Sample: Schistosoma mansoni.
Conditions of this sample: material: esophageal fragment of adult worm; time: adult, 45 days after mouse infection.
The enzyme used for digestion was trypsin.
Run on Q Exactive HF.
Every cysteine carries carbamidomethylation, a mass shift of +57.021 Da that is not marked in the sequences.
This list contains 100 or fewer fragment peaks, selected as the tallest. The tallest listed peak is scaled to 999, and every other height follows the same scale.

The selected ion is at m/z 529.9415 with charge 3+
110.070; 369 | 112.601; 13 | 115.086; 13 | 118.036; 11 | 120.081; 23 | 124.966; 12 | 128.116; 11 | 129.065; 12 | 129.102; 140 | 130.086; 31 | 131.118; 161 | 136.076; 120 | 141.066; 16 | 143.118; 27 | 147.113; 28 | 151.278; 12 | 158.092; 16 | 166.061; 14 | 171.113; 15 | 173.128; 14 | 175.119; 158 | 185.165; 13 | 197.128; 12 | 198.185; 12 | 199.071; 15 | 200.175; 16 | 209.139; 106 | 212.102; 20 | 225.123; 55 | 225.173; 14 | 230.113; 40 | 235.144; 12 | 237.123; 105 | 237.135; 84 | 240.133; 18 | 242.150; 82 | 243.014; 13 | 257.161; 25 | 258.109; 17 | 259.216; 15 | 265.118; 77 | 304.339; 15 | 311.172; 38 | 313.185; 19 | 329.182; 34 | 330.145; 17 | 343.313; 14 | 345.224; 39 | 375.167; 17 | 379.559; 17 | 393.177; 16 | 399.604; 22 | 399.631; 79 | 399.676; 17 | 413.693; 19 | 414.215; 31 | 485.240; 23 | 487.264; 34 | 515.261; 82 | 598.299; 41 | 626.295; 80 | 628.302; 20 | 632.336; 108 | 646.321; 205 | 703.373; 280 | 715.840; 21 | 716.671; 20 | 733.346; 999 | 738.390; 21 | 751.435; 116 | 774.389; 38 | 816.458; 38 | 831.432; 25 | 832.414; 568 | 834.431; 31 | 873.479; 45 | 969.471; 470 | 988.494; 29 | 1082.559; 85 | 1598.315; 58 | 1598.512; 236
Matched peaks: y7 733.346; y8 832.414; y9 969.471; imm. H 110.070; y6 646.321; y1 175.119; imm. Y 136.076; HV-CO internal 209.139; TY-CO internal 237.123; y10 1082.559; HV internal 237.135; b2 242.150; TYIH internal 515.261; TY internal 265.118; b2-NH3 225.123; QT internal 230.113; y3 345.224; YIH internal 414.215; AV-CO internal 143.118; y2-NH3 257.161; y9²⁺ 485.240; b6-H2O 738.390; y6-H2O 628.302; QT-H2O internal 212.102; GEA internal 258.109; QTY-H2O internal 375.167; y1-NH3 158.092; QTY internal 393.177; AV internal 171.113
Candidates, best first:
#1 IQTYIHVSN[Deamidated]GEAVR, probability 95%
Modifications: deamidation on N9
Theoretical neutral mass: 1586.8053 Da
Error: -1.6 ppm
Share of listed intensity explained: 65%
Order taken from the database: I1-Q2, T3-Y4, N9-E11, A12-V13